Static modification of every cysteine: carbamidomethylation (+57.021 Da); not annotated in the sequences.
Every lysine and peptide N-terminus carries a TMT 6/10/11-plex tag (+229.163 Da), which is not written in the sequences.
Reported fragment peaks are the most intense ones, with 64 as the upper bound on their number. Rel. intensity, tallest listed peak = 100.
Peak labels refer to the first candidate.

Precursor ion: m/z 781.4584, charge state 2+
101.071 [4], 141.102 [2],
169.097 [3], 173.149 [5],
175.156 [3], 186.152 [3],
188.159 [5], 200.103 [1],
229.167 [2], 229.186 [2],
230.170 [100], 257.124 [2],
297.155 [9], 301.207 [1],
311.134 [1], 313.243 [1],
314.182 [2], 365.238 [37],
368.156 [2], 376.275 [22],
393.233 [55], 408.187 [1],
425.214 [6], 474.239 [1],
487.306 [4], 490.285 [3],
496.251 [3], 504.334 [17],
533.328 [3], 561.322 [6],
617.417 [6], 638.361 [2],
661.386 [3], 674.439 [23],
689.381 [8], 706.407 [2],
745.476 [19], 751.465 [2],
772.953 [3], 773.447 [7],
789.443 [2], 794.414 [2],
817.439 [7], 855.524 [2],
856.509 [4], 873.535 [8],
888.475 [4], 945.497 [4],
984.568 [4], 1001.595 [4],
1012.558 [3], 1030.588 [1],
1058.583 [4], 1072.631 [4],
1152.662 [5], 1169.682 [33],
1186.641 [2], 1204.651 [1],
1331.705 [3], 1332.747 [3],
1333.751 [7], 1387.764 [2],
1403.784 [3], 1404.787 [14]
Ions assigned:
cleaved tag: 230.17
b1+: 393.23
a1+: 365.24
y9+: 1169.68
y4+: 674.44
y1+: 376.28
y5+: 745.48
y2+: 504.33
PAQ internal: 297.16
b4+: 689.38
y6+: 873.54
b5+: 817.44
y3+: 617.42
b3+: 561.32
PAQQ internal: 425.21
y9-NH3+: 1152.66
immonium Q: 101.07
y7+: 1001.60
y6-NH3+: 856.51
b6+: 888.48
b7+: 945.50
y2-NH3+: 487.31
y7-NH3+: 984.57
b8+: 1058.58
y8+: 1072.63
b2+: 490.29
PAQQA internal: 496.25
a4+: 661.39
PA internal: 169.10
a3+: 533.33
b9+: 1186.64
QQ internal: 257.12
PA-CO internal: 141.10
a5+: 789.44
AQ internal: 200.10
a8+: 1030.59
Proposed peptide: YPAQQAGLQK
Match confidence: low
Other possibilities: YPAQQAGIQK - low
Precursor neutral mass: 1560.902 Da

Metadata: The sample under study is from Staphylococcus aureus. Sample conditions: tmt mix: ticagrelor doses and temperatures (2D thermal proteome profiling). Enzymatic digestion was performed using trypsin. Measured on Q Exactive.